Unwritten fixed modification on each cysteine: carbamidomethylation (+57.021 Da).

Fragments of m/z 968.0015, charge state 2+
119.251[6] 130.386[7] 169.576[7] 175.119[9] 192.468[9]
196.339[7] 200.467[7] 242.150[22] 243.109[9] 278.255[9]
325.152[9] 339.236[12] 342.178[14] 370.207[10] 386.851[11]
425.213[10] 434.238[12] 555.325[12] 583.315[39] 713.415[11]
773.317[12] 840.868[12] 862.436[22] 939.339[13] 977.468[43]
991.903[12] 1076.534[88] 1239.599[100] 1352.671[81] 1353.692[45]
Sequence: LQQNVLYVDSNGGLTASR
How sure: 0.99
Modified residues: none
Elemental formula: C82H135N25O29
Cleavages seen: 9 of 17
Source protein: DNA repair protein RAD51 homolog 4 (RAD51D, O75771)
Observed mass: 1933.988 Da
Order not shown by the fragments: L1-Q2, N4-V5, S10-L14, T15-S17
Explained peaks: y1 = 175.119, b2 = 242.150, int(QN) = 243.109, int(QNV) = 342.178, b3 = 370.207, y4 = 434.238, a5 = 555.325, b5 = 583.315, y9 = 862.436, y10 = 977.468, y11 = 1076.534, y12 = 1239.599, y13 = 1352.671

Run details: Organism(s): Homo sapiens. MS/MS fragmentation: HCD.